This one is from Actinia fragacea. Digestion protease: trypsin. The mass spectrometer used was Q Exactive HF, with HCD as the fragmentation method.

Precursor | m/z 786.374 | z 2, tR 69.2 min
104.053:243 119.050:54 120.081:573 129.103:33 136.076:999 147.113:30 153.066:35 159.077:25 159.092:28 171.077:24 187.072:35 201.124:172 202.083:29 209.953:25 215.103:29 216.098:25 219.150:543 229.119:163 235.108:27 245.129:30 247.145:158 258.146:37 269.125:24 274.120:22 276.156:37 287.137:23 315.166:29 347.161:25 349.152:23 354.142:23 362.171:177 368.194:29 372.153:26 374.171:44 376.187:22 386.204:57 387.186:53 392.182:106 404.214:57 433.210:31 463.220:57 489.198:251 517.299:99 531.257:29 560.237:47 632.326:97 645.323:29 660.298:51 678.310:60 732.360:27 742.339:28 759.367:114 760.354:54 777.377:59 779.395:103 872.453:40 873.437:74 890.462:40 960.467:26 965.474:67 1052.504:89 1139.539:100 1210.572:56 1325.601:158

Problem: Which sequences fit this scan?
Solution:
  FVDASSWFDLQEK - 99%

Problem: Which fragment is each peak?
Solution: F immonium at 120.081; a2 at 219.150; b3 at 362.171; internal DL-CO at 201.124; internal DL at 229.119; b2 at 247.145; y11 at 1325.601; y6 at 779.395; y9 at 1139.539; y4 at 517.299; y5 at 632.326; y8 at 1052.504; y7 at 965.474; y3 at 404.214; y3-H2O at 386.204; y10 at 1210.572; y3-NH3 at 387.186; y2 at 276.156; y2-H2O at 258.146; internal DA at 187.072; y1-H2O at 129.103; b4 at 433.210; y1 at 147.113; internal VD at 215.103; W immonium at 159.092; internal AS at 159.077; internal SW at 274.120; internal FDL at 376.187

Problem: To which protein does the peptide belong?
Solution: Uncharacterized protein LOC116306312 (LOC116306312, A0A6P8J3P4, Actinia tenebrosa), residues 228 to 240; the same sequence is also encoded elsewhere (other genes: 1).